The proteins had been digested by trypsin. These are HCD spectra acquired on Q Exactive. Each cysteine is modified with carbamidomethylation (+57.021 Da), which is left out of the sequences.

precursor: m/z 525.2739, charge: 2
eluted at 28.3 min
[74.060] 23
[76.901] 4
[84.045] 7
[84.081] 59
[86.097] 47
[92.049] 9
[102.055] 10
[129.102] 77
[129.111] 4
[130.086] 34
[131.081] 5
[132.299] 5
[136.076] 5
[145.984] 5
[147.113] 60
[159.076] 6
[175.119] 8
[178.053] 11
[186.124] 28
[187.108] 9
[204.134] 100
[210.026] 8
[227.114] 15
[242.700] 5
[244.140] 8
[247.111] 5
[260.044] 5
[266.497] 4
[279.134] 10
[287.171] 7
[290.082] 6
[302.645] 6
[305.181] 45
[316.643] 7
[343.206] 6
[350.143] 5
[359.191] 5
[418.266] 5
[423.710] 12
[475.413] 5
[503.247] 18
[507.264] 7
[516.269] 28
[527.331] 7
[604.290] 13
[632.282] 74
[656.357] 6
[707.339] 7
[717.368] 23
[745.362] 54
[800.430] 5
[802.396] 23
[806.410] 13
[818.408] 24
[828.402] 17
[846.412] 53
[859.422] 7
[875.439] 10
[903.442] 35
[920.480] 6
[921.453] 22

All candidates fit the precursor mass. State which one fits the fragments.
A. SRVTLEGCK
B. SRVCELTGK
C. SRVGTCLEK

Answer B: SRVCELTGK. For the b and y ions, the match counts are 7 for A, 14 for B and 6 for C.

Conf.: 99%
What each peak is:
m/z 74.06: imm. T
m/z 84.05: imm. E-H2O
m/z 84.08: imm. K-NH3
m/z 86.10: imm. L/I
m/z 102.06: imm. E
m/z 129.10: y1-H2O
m/z 130.09: y1-NH3
m/z 131.08: int TG-CO
m/z 147.11: y1
m/z 159.08: int TG
m/z 186.12: y2-H2O
m/z 187.11: y2-NH3
m/z 204.13: y2
m/z 227.11: b2-NH3
m/z 244.14: b2
m/z 287.17: y3-H2O
m/z 290.08: int CE
m/z 305.18: y3
m/z 316.64: b5^2
m/z 343.21: b3
m/z 418.27: y4
m/z 423.71: b7^2
m/z 516.27: precursor-H2O^2
m/z 604.29: a5
m/z 632.28: b5
m/z 707.34: y6
m/z 717.37: a6
m/z 745.36: b6
m/z 806.41: y7
m/z 828.40: b7-H2O
m/z 846.41: b7
m/z 875.44: a8
m/z 903.44: b8